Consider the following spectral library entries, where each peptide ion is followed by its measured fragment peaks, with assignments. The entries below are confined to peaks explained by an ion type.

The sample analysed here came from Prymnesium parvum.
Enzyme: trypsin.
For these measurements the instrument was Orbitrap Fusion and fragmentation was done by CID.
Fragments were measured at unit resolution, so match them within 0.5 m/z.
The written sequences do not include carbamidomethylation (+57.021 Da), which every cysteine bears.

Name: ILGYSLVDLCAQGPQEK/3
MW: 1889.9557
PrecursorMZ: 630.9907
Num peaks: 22
227.19 7 b2+
459.26 12 y8++
487.81 7 b9++
501.30 27 y4+
515.78 7 y9++
558.31 100 y5+
573.31 18 y10++
603.31 10 b11++
619.44 6 a6+
647.38 16 b6+
686.42 23 y6+
687.45 6 y6+ 13C
695.90 31 b13++
740.45 5 y7-NH3+
746.48 35 b7+
757.41 29 y7+
832.90 23 y15++
861.55 18 b8+
872.96 16 b16++
917.41 20 y8+
974.53 13 b9+
1134.61 11 b10+
P(correct): 0.99

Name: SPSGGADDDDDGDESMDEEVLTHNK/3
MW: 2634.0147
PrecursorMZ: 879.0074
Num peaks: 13
272.12 51 b3+
386.21 92 b5+
398.17 50 y3+
572.34 34 b7+
612.36 100 y5+
652.26 36 y11++
716.40 65 y12++
802.45 54 y14++ or b9+
840.57 80 y7+
917.44 44 y16++
1032.30 42 b11+ or y18++
1084.56 62 y9+
1182.37 38 y22++
P(correct): 0.99

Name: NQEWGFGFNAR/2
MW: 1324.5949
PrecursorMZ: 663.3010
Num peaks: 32
226.15 18 b2-NH3+
243.11 44 b2+
354.24 5 b3-H2O+
355.12 10 b3-NH3+
360.21 33 y3+
372.14 54 b3+
373.21 6 b3+ 13C
489.25 5 y4-H2O+
507.25 11 y4+
530.23 8 a4+
541.20 8 b4-NH3+
558.23 43 b4+
559.20 5 b4+ 13C
564.32 75 y5+
565.36 13 y5+ 13C
606.25 5 y10++
615.24 18 b5+
654.79 43 prec-H2O++
711.40 35 y6+
712.55 5 y6+ 13C
745.27 8 b6-NH3+
762.35 20 b6+
763.24 6 b6+ 13C
768.41 100 y7+
769.40 30 y7+ 13C
819.28 6 b7+
949.45 6 b8-NH3+
954.52 94 y8+
955.47 35 y8+ 13C
966.52 7 b8+
1083.48 74 y9+
1084.54 40 y9+ 13C
P(correct): 0.99

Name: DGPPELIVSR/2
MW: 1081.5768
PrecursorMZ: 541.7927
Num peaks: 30
175.07 6 y1+
252.15 4 b3-H2O+
262.15 36 y2+
270.10 9 b3+
361.17 52 y3+
362.09 10 y3+ 13C
367.21 3 b4+
455.79 100 y8++
474.35 28 y4+
475.35 6 y4+ 13C
484.24 9 y9++
496.23 11 b5+
532.80 42 prec-H2O++
587.41 17 y5+
588.28 4 y5+ 13C
591.24 12 b6-H2O+
592.24 3 b6-H2O+ 13C
609.32 11 b6+
610.26 4 b6+ 13C
704.42 12 b7-H2O+
705.27 4 b7-H2O+ 13C
716.58 4 y6+
722.44 18 b7+
723.35 5 b7+ 13C
813.58 37 y7+
814.54 13 y7+ 13C
821.48 10 b8+
908.51 3 b9+
909.50 2 b9+ 13C
910.62 3 y8+
P(correct): 0.99

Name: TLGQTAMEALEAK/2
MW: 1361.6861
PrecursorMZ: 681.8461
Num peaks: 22
215.20 43 b2+
218.16 18 y2+
329.17 13 y3-H2O+
347.31 44 y3+
400.24 36 b4+
460.27 28 y4+
483.26 12 b5-H2O+
501.18 20 b5+
531.28 16 y5+
554.37 12 b6-H2O+
555.26 24 b6-NH3+
572.34 13 b6+
660.41 32 y6+
673.82 100 prec-NH3++
791.48 63 y7+
862.45 34 y8+
885.44 10 b9-H2O+
963.51 42 y9+
999.47 17 b10-NH3+
1016.59 10 b10+
1128.56 17 b11-NH3+
1148.52 46 y11+
P(correct): 0.99

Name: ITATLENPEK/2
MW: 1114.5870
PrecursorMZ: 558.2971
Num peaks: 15
215.11 10 b2+
373.20 11 y3+
387.27 9 b4+
451.19 8 y8++
487.10 6 y4+
500.35 13 b5+
549.75 100 prec-H2O++
616.34 13 y5+
726.38 8 b7-NH3+
729.29 8 y6+
830.42 10 y7+
831.49 5 y7+ 13C
901.42 50 y8+
902.46 18 y8+ 13C
1002.51 6 y9+
P(correct): 0.99